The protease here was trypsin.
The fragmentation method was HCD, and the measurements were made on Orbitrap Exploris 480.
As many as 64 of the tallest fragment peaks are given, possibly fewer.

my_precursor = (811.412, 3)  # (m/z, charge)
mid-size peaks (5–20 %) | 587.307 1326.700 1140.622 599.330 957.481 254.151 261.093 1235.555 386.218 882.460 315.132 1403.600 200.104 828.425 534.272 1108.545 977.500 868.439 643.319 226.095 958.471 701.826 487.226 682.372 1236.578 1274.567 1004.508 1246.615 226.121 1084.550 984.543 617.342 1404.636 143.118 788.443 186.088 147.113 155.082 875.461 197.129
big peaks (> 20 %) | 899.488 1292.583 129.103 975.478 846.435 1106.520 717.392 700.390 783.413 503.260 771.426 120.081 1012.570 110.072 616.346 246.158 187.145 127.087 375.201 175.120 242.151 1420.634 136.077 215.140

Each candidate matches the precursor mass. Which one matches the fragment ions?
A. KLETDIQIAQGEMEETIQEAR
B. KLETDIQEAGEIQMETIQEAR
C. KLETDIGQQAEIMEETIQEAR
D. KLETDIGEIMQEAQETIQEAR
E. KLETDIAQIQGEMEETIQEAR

KLETDIAQIQGEMEETIQEAR, listed as E.

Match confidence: 99%
Fragment annotation:
m/z 175.120: y1
m/z 186.088: int QG
m/z 187.145: int TI-CO
m/z 197.129: int TI-H2O
m/z 200.104: int AQ
m/z 215.140: int TI
m/z 242.151: int QI
m/z 246.158: y2
m/z 261.093: int EM
m/z 315.132: int QGE
m/z 375.201: y3
m/z 386.218: b7++
m/z 503.260: y4
m/z 587.307: b5
m/z 599.330: b11++
m/z 616.346: y5
m/z 700.390: b6
m/z 701.826: y12-H2O++
m/z 717.392: y6
m/z 771.426: b7
m/z 828.425: y7-H2O
m/z 846.435: y7
m/z 882.460: b8-NH3
m/z 899.488: b8
m/z 975.478: y8
m/z 1012.570: b9
m/z 1106.520: y9
m/z 1140.622: b10
m/z 1235.555: y10
m/z 1274.567: y11-H2O
m/z 1292.583: y11
m/z 1326.700: b12
m/z 1420.634: y12